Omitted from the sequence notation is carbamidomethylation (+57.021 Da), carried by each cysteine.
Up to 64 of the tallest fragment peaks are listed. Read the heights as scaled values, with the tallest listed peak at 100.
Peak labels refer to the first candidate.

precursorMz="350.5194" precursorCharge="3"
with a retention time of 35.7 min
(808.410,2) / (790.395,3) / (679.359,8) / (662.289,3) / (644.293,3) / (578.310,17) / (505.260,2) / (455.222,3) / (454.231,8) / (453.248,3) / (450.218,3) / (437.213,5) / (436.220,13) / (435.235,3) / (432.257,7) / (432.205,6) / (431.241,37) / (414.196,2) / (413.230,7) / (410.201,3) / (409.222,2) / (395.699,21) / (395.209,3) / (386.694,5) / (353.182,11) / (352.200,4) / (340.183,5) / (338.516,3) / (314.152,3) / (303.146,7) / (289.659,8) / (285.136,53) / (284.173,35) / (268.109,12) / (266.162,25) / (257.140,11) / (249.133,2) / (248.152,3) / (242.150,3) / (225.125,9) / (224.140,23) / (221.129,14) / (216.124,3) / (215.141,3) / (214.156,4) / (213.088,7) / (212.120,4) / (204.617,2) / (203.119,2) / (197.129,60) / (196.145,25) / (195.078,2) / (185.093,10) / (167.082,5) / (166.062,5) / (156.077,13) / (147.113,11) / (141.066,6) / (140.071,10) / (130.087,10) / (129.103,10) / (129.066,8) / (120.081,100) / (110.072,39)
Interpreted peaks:
y1 +K: 147.113
y2 +H: 284.173
y3 +F: 431.241
y3^2: 216.124
y4 +F: 578.310
y4^2: 289.659
y5 +T: 679.359
y5^2: 340.183
b2 +QL: 242.150
y1-H2O: 129.103
y1-NH3: 130.087
y2-H2O: 266.162
y3-H2O: 413.230
y6-H2O: 790.395
y6-H2O^2: 395.699
b2-H2O: 224.140
b2-NH3: 225.125
b3-H2O: 353.182
b4-H2O: 454.231
a2: 214.156
int FH-CO: 257.140
int FH: 285.136
int FFH: 432.205
imm. H: 110.072
imm. F: 120.081
Leading candidate: QLQ(deam)TFFHK (prob. 0.50); else QIQ(deam)TFFHK (prob. 0.50)
Observed mass: 1048.536 Da

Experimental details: Species: Homo sapiens. The protein sample was treated with trypsin for digestion. Fragmentation: HCD.